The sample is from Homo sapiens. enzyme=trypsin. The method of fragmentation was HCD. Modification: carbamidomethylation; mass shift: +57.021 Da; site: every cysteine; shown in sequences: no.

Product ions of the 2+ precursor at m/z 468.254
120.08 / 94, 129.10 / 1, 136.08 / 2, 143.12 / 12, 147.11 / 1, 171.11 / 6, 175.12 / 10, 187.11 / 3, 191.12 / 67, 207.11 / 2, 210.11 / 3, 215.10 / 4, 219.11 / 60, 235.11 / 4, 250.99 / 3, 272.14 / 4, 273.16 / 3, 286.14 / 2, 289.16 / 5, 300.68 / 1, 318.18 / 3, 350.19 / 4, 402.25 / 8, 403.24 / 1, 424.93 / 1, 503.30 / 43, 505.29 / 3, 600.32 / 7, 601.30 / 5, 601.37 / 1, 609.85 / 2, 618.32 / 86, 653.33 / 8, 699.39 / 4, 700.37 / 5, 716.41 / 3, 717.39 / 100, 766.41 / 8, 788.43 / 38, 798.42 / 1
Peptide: FAVN[Deamidated]TINR (prob. 99%)
Modified residues: deamidation on N4
Formula: C41H66N12O13
Theoretical neutral mass: 934.4872 Da
Share of listed intensity explained: 91%
Organism: Homo sapiens
Order not fixed by the main ion series: none
Peak assignments: 175.12 -> y1 | 289.16 -> y2 | 402.25 -> y3 | 503.30 -> y4 | 618.32 -> y5 | 717.39 -> y6 | 788.43 -> y7 | 219.11 -> b2 | 318.18 -> b3 | 272.14 -> y2-NH3 | 600.32 -> y5-H2O | 699.39 -> y6-H2O | 700.37 -> y6-NH3 | 350.19 -> y6-H2O++ | 191.12 -> a2 | 143.12 -> internal AV-CO | 171.11 -> internal AV | 187.11 -> internal VN[Deamidated]-CO | 215.10 -> internal VN[Deamidated] | 286.14 -> internal AVN[Deamidated] | 120.08 -> imm(F)